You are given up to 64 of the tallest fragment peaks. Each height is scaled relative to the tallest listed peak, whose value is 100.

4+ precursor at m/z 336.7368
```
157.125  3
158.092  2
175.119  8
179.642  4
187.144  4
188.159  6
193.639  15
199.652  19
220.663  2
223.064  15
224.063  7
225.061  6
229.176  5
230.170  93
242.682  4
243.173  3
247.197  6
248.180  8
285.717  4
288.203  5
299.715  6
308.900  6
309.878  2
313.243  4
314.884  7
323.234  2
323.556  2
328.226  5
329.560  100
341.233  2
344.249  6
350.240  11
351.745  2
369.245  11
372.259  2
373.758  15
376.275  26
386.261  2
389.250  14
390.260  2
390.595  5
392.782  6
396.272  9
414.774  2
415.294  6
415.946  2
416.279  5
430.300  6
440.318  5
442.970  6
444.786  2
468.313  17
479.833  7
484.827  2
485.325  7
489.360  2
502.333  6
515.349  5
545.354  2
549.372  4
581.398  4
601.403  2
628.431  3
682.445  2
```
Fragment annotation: 376.275 [y(1)+], 323.234 [y(3)++], 373.758 [y(4)++], 430.300 [y(5)++], 479.833 [y(6)++], 193.639 [b(1)++], 243.173 [b(2)++], 299.715 [b(3)++], 350.240 [b(4)++], 484.827 [b(6)++], 323.556 [b(6)+++], 515.349 [y(2)-NH3+], 628.431 [y(3)-NH3+], 468.313 [b(2)-NH3+], 581.398 [b(3)-NH3+], 682.445 [b(4)-NH3+], 341.233 [b(4)-H2O++], 230.170 [cleaved tag]
Sequence: (+229.16)-RVLTLRK(+229.16) - likely, 75%; (+229.16)-RVITLRK(+229.16) - unlikely, 25%
Observed mass: 1342.918 Da

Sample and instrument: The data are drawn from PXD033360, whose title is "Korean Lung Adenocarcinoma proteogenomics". The material is from Homo sapiens. The proteins had been digested by trypsin. Note that the data were acquired on Q Exactive with HCD fragmentation.